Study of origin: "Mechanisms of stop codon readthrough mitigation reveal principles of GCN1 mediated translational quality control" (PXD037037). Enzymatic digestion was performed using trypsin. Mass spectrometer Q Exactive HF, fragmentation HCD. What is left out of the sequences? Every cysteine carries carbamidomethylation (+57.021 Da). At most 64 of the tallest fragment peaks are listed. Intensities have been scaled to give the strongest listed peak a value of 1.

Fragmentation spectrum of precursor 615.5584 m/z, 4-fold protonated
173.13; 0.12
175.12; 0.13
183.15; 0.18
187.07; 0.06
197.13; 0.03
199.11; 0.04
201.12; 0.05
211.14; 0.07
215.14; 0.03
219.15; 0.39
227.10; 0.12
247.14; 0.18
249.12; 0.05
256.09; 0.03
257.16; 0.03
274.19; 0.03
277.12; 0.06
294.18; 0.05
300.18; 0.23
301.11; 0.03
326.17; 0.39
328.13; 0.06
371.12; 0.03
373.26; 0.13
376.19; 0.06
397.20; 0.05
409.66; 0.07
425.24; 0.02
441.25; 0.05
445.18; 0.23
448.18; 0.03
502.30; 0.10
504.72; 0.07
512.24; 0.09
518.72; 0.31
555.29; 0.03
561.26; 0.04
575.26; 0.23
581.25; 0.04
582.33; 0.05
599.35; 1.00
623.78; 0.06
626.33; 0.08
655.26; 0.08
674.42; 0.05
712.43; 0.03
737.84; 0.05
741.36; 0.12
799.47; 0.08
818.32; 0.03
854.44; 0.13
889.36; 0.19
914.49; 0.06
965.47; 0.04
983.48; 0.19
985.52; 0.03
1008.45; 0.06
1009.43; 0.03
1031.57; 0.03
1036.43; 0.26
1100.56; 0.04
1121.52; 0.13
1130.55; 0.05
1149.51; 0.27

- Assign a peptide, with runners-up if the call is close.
  HRDMDYAFLPIDADSIPEVVR
Est. probability: 99%

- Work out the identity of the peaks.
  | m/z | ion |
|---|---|
| 173.13 | int SI-CO |
| 175.12 | y1 |
| 183.15 | int LP-CO |
| 187.07 | int DA |
| 199.11 | int PE-CO |
| 201.12 | int SI |
| 211.14 | int LP |
| 227.10 | int PE |
| 257.16 | y2-NH3 |
| 274.19 | y2 |
| 300.18 | y5++ |
| 326.17 | int PID |
| 328.13 | b5++ |
| 373.26 | y3 |
| 397.20 | int PIDA |
| 409.66 | b6++ |
| 425.24 | int PEVV |
| 445.18 | b7++ |
| 502.30 | y4 |
| 512.24 | int PIDAD |
| 518.72 | b8++ |
| 575.26 | b9++ |
| 582.33 | y5-NH3 |
| 599.35 | y5 |
| 623.78 | b10++ |
| 655.26 | b5 |
| 712.43 | y6 |
| 737.84 | b12++ |
| 799.47 | y7 |
| 818.32 | b6 |
| 889.36 | b7 |
| 914.49 | y8 |
| 985.52 | y9 |
| 1036.43 | b8 |
| 1100.56 | y10 |
| 1121.52 | a9 |
| 1149.51 | b9 |

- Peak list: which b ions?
  b5, b6, b7, b8, b9, b10 and b12.

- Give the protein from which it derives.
  Vitellogenin-6 (vit-6, P18948, Caenorhabditis elegans), residues 805 to 825.

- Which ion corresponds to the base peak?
  At m/z 599.35: y5, corresponding to the last 5 residues (PEVVR), charge 1+.

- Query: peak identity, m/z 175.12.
  The peak at m/z 175.12 is assigned to y1, which represents the last residue (R), charge 1+.